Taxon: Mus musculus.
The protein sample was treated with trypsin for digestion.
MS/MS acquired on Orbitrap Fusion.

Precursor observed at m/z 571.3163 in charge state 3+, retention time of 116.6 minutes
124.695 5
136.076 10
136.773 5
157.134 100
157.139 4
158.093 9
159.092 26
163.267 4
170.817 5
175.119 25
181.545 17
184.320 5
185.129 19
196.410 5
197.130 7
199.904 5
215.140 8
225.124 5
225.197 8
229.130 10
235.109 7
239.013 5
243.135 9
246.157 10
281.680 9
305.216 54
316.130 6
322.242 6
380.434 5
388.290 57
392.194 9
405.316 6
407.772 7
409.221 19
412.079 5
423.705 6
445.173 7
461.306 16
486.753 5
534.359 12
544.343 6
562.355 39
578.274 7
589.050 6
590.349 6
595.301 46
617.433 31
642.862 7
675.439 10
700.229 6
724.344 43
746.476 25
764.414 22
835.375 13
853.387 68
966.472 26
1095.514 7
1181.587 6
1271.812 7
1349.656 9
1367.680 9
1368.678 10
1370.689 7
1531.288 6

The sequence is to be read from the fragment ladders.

The precursor ion at m/z 571.3163 carries charge 3+, so its neutral mass is 1710.927 Da.

Start at 19.018 (water plus a proton) and follow the y series from the C-terminus:
y1 175.119: +156.101 = R
y2 246.157: +71.038 = A
y3 409.221: +163.064 = Y
y4 595.301: +186.080 = W
y5 724.344: +129.043 = E
y6 853.387: +129.043 = E
y7 966.472: +113.085 = L/I
y8 1095.514: +129.042 = E
How far from the last y ion to MH+? 616.42 = a stretch that the mass alone does not identify

Beginning at a proton (1.007), read the b ions from the N-terminus:
b2 185.129: +184.122 = a gap, perhaps A + L/I
b3 617.433: +432.304 = K(+304.21)
b4 746.476: +129.043 = E

The steps fix <184.122>K[TMTpro]ELEEWYAR, where a mass stands for residues that they leave open. L = Leu or Ile.

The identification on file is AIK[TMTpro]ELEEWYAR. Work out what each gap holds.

AI weighs 184.121, for the gap of 184.122.
Peptide mass: 1710.927 Da (calculated).

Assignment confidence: 0.99
Marked peaks:
m/z 157.134: a2
m/z 853.387: y6
m/z 305.216: cleaved tag
m/z 595.301: y4
m/z 724.344: y5
m/z 562.355: int(K[TMTpro]E)
m/z 617.433: b3
m/z 159.092: W immonium
m/z 966.472: y7
m/z 175.119: y1
m/z 746.476: b4
m/z 764.414: y9^2
m/z 185.129: b2
m/z 409.221: y3
m/z 835.375: y6-H2O
m/z 534.359: int(K[TMTpro]E-CO)
m/z 229.130: y2-NH3
m/z 675.439: int(IK[TMTpro]E)
m/z 136.076: Y immonium
m/z 246.157: y2
m/z 392.194: y3-NH3
m/z 243.135: int(EL)
m/z 158.093: y1-NH3
m/z 215.140: int(EL-CO)
m/z 578.274: y4-NH3
m/z 235.109: int(YA)
m/z 1095.514: y8
m/z 445.173: int(EEW)
m/z 544.343: int(K[TMTpro]E-H2O)
m/z 316.130: int(EW)
m/z 225.124: int(EL-H2O)